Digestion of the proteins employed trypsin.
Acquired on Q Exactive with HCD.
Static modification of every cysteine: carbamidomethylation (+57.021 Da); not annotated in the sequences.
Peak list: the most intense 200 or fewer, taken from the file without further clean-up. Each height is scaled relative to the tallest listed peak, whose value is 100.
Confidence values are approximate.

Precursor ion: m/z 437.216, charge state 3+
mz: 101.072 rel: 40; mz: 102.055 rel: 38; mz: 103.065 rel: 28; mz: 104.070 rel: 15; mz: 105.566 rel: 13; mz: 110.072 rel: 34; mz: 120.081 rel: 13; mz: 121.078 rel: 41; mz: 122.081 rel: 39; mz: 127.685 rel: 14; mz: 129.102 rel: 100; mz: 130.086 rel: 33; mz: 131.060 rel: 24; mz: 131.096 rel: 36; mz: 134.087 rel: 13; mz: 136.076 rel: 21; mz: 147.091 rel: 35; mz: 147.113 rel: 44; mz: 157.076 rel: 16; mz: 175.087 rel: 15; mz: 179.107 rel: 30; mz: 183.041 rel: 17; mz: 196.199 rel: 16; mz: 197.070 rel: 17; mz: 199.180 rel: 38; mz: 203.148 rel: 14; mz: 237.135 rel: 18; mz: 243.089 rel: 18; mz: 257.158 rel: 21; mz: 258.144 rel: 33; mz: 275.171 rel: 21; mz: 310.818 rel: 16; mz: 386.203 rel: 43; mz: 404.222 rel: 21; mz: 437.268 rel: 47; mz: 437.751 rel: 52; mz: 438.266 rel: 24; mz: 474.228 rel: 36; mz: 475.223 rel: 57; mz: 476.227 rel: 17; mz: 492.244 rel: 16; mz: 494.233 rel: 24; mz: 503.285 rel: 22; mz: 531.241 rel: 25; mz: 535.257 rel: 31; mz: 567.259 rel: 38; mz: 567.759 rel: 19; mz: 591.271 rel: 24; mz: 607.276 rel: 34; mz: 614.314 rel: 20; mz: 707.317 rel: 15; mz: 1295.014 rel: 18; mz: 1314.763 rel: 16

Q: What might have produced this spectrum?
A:
#1 KAYEDAEVEQK, probability 0.99

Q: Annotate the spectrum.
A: 101.072 immonium Q | 102.055 immonium E | 129.102 y1-H2O+ | 130.086 y1-NH3+ | 136.076 immonium Y | 147.113 y1+ | 258.144 y2-NH3+ | 275.171 y2+ | 386.203 y3-H2O+ | 404.222 y3+ | 474.228 y8++ | 475.223 b4-NH3+ | 476.227 b4-NH3+ isotope | 492.244 b4+ | 503.285 y4+ | 591.271 y10++ | 607.276 b5+ | 614.314 y5-H2O+

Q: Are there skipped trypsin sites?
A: Total missed: 1 (after K1).